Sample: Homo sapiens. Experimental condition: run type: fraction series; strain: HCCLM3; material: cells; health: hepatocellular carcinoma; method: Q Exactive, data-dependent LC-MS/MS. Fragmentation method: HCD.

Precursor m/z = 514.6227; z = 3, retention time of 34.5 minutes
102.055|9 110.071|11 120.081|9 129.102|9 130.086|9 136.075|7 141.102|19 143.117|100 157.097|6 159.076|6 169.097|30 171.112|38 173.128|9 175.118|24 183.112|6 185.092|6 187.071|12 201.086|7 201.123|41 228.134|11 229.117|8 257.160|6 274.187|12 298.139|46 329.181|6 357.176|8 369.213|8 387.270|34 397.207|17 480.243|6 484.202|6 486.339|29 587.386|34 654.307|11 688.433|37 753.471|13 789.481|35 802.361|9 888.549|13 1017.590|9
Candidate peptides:
* AVGEPAEVTTTVLVR	0.99
Mods: none | Chemical formula: C67H116N18O23 | Monoisotopic mass: 1540.8461 Da | Explained intensity: 88% | Bond coverage: 12 of 14 | Source protein: Intercellular adhesion molecule 1 (ICAM1, P05362) | Location: 162-176 | Residues the ladder does not order: A1-V2, P5-A6
Peak assignments:
  102.055 immonium E
  129.102 internal VG-CO
  141.102 internal PA-CO
  143.117 a2
  157.097 internal VG
  159.076 internal GE-CO
  169.097 internal PA
  171.112 b2
  173.128 internal VT-CO
  175.118 y1
  183.112 internal VT-H2O
  187.071 internal GE
  201.086 internal AE
  201.123 internal VT
  228.134 b3
  229.117 internal EV
  257.160 y2-NH3
  274.187 y2
  298.139 internal EPA
  329.181 a4
  357.176 b4
  387.270 y3
  397.207 internal PAEV
  486.339 y4
  587.386 y5
  654.307 b7
  688.433 y6
  789.481 y7
  888.549 y8
  1017.590 y9